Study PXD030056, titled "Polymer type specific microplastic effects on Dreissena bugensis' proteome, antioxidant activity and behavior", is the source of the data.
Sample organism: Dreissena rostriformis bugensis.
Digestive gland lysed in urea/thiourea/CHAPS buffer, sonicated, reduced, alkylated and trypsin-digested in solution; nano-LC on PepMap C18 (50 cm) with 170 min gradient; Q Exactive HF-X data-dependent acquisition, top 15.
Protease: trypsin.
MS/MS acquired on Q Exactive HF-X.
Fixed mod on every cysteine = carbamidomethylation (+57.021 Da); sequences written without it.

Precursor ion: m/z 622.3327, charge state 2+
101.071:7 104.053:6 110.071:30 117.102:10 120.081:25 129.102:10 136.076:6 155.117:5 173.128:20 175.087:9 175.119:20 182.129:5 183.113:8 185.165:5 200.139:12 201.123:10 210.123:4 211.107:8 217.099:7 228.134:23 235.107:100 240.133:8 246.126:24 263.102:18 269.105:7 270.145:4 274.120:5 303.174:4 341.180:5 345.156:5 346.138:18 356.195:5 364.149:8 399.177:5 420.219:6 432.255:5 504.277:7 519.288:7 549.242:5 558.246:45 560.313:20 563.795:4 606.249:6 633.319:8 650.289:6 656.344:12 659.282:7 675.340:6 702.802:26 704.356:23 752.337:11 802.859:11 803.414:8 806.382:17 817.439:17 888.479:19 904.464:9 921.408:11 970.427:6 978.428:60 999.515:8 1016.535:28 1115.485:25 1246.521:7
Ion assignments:
* 175.119 = y1 +R
* 504.277 = y4 +EIS
* 633.319 = y5 +E
* 704.356 = y6 +A
* 817.439 = y7 +L
* 888.479 = y8 +A
* 1016.535 = y9 +Q
* 228.134 = b2 +VQ
* 356.195 = b3 +Q
* 999.515 = y9-NH3
* 563.795 = y10-H2O++
* 210.123 = b2-H2O
* 211.107 = b2-NH3
* 200.139 = a2
* 101.071 = imm. Q
Proposed sequence: VQQALAEEISR (99%)
Modified residues: none; Molecular formula: C52H90N16O19; Theoretical neutral mass: 1242.6568 Da; Mass error: -4.8 ppm; Explained intensity: 22%; Cleavages seen: 7 of 10; Order taken from the database: V1-Q2, E8-S10
Probably co-isolated: QVLTFHVTSGR, charge 2, m/z 622.84; its peaks: y4 420.219, y5 519.288, y6 656.344, y7 803.414, y8 904.464